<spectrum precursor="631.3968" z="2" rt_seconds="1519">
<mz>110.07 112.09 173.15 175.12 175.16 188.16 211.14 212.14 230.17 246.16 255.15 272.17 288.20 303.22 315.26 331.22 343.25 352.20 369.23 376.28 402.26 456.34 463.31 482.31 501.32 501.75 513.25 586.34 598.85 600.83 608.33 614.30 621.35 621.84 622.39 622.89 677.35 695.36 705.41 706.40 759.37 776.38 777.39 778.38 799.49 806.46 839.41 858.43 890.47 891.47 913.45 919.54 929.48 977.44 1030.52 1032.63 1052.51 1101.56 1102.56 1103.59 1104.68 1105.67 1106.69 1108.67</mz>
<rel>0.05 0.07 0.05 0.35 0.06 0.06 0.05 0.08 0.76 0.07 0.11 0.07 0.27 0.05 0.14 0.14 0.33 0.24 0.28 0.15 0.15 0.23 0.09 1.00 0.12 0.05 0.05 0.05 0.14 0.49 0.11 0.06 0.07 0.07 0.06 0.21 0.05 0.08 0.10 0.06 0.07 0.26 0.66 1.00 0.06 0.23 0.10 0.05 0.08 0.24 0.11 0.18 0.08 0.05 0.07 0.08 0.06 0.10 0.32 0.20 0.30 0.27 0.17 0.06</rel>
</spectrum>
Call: (+229.16)-LITNQSK(+229.16) (0.98)
Modified residues: a TMT 6/10/11-plex tag on the N-terminus and a TMT 6/10/11-plex tag on K7
Chemical formula: C50[13C]8H102N12[15N]2O16
Intensity explained: 22%
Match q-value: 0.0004
Protein: Bridge-like lipid transfer protein family member 3B (Bltp3b, A2RSJ4)
Neutral mass: 1260.779 Da
Labelled peaks: cleaved tag = 230.17, a1+ = 315.26, b1+ = 343.25, y1+ = 376.28, b2+ = 456.34, y2+ = 463.31, prec-H2O++ = 622.39, prec-NH3++ = 622.89, y4+ = 705.41, b5+ = 799.49, y5+ = 806.46, y6+ = 919.54

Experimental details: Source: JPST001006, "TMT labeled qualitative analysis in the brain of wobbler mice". Taxonomy: Mus musculus. Recorded for this sample: material: brain; tmt mix: wobbler and wild type; fraction: 5. Digested with trypsin. The instrument was Q Exactive.